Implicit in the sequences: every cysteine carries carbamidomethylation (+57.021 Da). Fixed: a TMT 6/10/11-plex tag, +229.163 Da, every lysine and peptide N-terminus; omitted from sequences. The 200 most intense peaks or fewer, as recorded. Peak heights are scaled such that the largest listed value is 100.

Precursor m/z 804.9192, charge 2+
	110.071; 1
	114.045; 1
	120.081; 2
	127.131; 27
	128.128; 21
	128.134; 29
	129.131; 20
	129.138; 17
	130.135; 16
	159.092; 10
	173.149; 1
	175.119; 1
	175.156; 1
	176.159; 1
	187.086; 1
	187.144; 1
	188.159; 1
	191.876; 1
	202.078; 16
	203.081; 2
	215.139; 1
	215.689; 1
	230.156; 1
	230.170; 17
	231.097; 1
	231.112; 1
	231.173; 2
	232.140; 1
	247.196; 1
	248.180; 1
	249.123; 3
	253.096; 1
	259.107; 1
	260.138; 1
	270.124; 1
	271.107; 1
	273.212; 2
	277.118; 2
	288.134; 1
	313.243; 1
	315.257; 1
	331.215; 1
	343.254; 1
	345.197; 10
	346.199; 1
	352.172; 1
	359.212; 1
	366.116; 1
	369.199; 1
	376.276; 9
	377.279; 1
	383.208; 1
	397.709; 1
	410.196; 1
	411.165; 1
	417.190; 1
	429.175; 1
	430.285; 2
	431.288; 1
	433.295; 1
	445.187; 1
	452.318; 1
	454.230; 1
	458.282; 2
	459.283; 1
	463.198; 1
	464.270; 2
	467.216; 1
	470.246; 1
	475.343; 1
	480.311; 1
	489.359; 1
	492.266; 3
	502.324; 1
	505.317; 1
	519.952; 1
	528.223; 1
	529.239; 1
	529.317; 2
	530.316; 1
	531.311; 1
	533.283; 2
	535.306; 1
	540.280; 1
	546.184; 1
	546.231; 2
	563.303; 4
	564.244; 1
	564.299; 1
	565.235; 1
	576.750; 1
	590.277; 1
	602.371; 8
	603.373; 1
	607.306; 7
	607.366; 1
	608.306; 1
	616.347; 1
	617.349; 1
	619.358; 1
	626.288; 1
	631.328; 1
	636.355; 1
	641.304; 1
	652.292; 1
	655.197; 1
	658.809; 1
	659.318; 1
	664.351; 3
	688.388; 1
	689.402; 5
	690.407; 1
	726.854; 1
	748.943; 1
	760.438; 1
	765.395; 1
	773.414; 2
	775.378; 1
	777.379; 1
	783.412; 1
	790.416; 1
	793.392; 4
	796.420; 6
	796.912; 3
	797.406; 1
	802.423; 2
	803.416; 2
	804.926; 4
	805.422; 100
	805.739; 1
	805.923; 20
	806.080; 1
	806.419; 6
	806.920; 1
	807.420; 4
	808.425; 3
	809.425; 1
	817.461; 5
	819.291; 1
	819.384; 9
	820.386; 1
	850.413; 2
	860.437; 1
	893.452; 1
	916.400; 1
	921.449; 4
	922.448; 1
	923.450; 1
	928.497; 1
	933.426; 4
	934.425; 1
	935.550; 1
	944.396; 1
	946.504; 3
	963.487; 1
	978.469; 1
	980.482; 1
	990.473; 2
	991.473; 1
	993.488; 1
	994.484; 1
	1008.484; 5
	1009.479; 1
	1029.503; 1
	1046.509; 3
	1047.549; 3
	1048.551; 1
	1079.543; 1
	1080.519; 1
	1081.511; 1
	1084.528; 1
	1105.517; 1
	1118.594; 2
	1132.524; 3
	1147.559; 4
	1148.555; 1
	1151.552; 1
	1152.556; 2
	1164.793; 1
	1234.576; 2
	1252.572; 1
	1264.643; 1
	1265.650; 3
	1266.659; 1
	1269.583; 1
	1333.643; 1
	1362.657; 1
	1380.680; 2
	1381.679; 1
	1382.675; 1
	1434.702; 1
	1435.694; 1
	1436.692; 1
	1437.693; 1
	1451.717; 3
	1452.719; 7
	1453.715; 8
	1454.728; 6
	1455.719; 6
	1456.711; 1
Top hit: DIASADGMNEK
Match probability: 99%
Theoretical neutral mass: 1607.8231 Da | Bond coverage: 8 of 10 | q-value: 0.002 | Neutral mass: 1607.824 Da | Cleavage: one end was not made by the enzyme | Order not shown by the fragments: A5-D6, G7-M8
Assigned peaks:
tag reporter: 128.134
tag reporter: 127.131
tag reporter: 128.128
tag reporter: 129.131
tag reporter: 129.138
tag ion: 230.170
tag reporter: 130.135
b1: 345.197
y1: 376.276
b6: 802.423
b8: 990.473
b2: 458.282
b3: 529.317
tag ion iso1: 231.173
a2: 430.285
y1 iso1: 377.279
b1 iso1: 346.199
y2: 505.317
b4: 616.347
y3: 619.358
y9: 1151.552
b2 iso1: 459.283
y8: 1080.519
b3 iso1: 530.316
y7: 993.488
b4 iso1: 617.349
b8 iso1: 991.473
y10: 1264.643
y7 iso1: 994.484
a2 iso1: 431.288

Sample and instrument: Organism: Chryseobacterium sp. P567. Sample details: strain: WX1; material: cells; time: 24 h; medium: doxycycline degradation medium. Cleaved with trypsin. Acquisition details: instrument Orbitrap Exploris 480, fragmentation HCD.